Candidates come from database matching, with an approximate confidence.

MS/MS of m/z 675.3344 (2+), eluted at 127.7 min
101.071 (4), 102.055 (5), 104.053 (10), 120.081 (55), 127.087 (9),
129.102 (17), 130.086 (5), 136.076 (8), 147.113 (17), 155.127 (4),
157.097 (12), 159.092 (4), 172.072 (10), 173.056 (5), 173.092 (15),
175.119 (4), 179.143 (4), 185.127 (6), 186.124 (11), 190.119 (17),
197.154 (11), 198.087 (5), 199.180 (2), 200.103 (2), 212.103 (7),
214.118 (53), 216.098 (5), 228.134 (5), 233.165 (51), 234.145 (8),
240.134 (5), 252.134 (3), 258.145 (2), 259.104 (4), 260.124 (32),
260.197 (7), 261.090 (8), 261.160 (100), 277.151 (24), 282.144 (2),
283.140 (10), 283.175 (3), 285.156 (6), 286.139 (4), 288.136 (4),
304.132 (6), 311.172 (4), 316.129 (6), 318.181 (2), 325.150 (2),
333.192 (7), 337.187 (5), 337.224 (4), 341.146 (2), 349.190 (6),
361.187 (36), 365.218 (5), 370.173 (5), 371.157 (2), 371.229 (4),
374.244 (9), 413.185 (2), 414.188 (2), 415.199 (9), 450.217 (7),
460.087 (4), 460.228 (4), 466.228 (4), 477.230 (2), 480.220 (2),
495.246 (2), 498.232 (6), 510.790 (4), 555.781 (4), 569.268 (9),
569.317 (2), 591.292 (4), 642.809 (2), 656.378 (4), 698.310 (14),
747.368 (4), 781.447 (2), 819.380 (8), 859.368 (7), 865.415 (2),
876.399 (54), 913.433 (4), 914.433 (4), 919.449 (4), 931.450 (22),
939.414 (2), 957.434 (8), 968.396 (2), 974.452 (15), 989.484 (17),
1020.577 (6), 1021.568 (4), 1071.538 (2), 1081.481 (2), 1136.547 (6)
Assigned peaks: Q immonium at 101.071 | M immonium at 104.053 | F immonium at 120.081 | y1-H2O at 129.102 | y1-NH3 at 130.086 | y1 at 147.113 | a2 at 186.124 | b2 at 214.118 | internal LGN at 285.156 | internal FLG at 318.181 | a3 at 333.192 | y3 at 349.190 | b3 at 361.187 | internal IFL at 374.244 | y9 2+ at 495.246 | y5 at 591.292 | y7 at 819.380 | y8-NH3 at 859.368 | y8 at 876.399 | y9 at 989.484 | y10 at 1136.547
Peptide matches:
1. [+43.0058]-GIFLGNNNQAMK (confidence 99%)
Error: -1.1 ppm
Intensity explained: 35%
Neutral mass: 1348.654 Da
Residues the ladder does not order: G1-I2, N8-Q9, A10-M11

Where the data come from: Organism of origin: Homo sapiens. Recorded for this sample: material: cells; strain: 143B.TK- and its rho0 derivative (mixed); method: SILAC labelling, Q Exactive; silac mix: rho0 cells versus parental 143B.TK- cells. Protease for the digest: trypsin. The fragments were produced by HCD.